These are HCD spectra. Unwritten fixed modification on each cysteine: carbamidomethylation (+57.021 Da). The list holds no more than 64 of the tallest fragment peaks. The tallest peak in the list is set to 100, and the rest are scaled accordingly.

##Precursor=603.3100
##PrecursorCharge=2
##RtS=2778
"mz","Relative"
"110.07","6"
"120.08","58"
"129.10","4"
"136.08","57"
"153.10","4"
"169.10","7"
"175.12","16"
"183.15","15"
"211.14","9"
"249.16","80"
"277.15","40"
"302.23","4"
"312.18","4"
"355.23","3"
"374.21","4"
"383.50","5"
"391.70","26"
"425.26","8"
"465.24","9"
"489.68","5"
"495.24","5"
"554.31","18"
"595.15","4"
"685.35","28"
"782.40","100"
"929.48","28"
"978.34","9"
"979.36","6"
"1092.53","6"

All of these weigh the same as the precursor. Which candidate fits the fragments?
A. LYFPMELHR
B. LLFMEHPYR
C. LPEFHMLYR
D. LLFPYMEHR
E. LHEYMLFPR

Candidate A, LYFPMELHR. Looking at matched b and y ions, we get 11 for A, 2 for B, 3 for C, 3 for D and 2 for E.

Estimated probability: 99%
Assignments: 175.12 [y(1)]; 312.18 [y(2)]; 425.26 [y(3)]; 554.31 [y(4)]; 685.35 [y(5)]; 782.40 [y(6)]; 391.70 [y(6)++]; 929.48 [y(7)]; 465.24 [y(7)++]; 1092.53 [y(8)]; 277.15 [b(2)]; 249.16 [a(2)]; 110.07 [immonium H]; 120.08 [immonium F]; 136.08 [immonium Y]